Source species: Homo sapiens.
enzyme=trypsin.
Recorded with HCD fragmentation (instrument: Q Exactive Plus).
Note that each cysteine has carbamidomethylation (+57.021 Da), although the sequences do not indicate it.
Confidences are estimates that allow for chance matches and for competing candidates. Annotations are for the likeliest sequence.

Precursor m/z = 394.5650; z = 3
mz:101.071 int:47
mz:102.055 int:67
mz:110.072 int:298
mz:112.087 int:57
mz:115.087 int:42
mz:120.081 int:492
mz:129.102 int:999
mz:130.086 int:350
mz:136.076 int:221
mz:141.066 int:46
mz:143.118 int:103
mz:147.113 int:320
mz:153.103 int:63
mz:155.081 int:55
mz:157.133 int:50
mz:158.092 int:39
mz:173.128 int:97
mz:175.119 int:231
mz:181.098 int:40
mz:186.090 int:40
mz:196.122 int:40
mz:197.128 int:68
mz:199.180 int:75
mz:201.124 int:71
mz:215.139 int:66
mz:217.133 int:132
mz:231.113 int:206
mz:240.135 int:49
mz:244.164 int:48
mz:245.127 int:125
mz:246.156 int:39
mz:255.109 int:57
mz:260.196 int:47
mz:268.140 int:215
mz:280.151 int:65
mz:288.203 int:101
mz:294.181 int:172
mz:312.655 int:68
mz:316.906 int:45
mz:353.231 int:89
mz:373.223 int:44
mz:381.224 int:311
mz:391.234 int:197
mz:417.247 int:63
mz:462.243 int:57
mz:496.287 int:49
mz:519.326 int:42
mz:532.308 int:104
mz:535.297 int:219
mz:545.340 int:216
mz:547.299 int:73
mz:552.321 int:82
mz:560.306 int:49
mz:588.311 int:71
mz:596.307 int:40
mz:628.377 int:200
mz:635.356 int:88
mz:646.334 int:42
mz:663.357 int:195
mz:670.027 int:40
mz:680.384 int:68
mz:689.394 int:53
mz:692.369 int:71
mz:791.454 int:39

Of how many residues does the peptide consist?
It has 10 residues.

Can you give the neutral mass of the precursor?
Computed: 1180.673 Da. Method: (m/z − 1.00728) × 3.

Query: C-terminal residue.
That is lysine (K).

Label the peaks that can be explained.
y1 +K (147.113), y2 +F (294.181), y3 +P (391.234), y3 2+ (196.122), y4 +K (519.326), b2 +(pyro)-QR (268.140), b3 +L (381.224), b5 +PG (535.297), b6 +Q (663.357), b7 +K (791.454), y1-H2O (129.102), y1-NH3 (130.086), y3-H2O (373.223), b6-NH3 (646.334), a3 (353.231), Imm-Q (101.071), Imm-R-NH3 (112.087), Imm-F (120.081)

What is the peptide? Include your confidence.
(pyro)-QRLPGQKPFK
Confidence: firm

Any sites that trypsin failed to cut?
n = 1; after R2.